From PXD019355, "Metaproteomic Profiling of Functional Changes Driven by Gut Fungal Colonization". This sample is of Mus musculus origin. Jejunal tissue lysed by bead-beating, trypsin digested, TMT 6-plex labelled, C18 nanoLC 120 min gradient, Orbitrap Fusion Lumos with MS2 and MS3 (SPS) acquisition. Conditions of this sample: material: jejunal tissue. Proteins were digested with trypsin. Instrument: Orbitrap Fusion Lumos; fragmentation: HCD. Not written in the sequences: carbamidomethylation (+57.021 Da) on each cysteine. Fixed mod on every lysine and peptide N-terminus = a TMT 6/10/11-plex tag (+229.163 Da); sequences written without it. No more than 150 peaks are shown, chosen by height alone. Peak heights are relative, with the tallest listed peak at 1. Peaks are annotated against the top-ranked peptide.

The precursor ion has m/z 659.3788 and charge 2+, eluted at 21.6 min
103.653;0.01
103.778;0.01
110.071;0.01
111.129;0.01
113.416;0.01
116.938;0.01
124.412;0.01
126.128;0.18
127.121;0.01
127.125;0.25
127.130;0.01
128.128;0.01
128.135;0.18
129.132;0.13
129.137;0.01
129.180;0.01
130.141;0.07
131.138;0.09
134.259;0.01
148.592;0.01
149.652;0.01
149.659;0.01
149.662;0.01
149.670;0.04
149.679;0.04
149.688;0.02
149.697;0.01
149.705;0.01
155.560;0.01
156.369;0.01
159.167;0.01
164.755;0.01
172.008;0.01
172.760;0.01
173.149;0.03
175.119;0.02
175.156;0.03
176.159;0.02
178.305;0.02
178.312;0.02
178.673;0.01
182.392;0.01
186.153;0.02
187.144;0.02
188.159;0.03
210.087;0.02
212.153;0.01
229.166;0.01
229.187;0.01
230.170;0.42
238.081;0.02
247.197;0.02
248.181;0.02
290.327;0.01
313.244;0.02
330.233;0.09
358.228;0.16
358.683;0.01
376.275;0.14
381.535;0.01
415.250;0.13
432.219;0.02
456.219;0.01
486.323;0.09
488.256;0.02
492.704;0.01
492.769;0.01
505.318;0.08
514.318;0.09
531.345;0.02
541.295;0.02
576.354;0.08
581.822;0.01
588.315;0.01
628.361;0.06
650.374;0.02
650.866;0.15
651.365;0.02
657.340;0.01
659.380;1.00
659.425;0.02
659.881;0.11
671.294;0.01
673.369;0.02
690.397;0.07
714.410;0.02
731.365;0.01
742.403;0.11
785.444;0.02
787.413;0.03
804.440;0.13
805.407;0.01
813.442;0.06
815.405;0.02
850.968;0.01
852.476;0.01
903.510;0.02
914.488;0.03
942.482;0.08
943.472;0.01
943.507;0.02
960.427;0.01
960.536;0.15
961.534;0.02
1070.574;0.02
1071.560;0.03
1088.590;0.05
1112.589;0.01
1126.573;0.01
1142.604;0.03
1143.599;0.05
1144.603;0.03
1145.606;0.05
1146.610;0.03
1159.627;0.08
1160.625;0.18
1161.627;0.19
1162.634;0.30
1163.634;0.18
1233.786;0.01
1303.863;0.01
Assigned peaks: 376.28 y1 +K, 505.32 y2 +E, 576.35 y3 +A, 690.40 y4 +N, 804.44 y5 +N, 903.51 y6 +V, 960.54 y7 +G, 358.23 b1 +Q, 415.25 b2 +G, 514.32 b3 +V, 628.36 b4 +N, 742.40 b5 +N, 813.44 b6 +A, 942.48 b7 +E, 673.37 y4-NH3, 787.41 y5-NH3, 943.51 y7-NH3, 330.23 a1, 486.32 a3, 714.41 a5, 785.44 a6, 914.49 a7, 650.37 parent-H2O 2+, 650.87 parent-NH3 2+, 659.38 parent 2+, 230.17 cleaved tag, 126.13 reporter, 127.12 reporter, 127.13 reporter, 127.13 reporter, 128.13 reporter, 128.14 reporter, 129.13 reporter, 129.14 reporter, 130.14 reporter, 131.14 reporter, 651.37 parent-NH3 2+ iso1, 659.88 parent 2+ iso1, 961.53 y7 iso1
Best match: QGVNNAEK
Conf.: high, 99%
Elemental formula: C50[13C]8H98N14[15N]2O18
Precursor error: -1.8 ppm
Bonds covered: 7 of 7
Organism: Mus musculus
Observed mass: 1316.743 Da
Order not fixed by the main ion series: none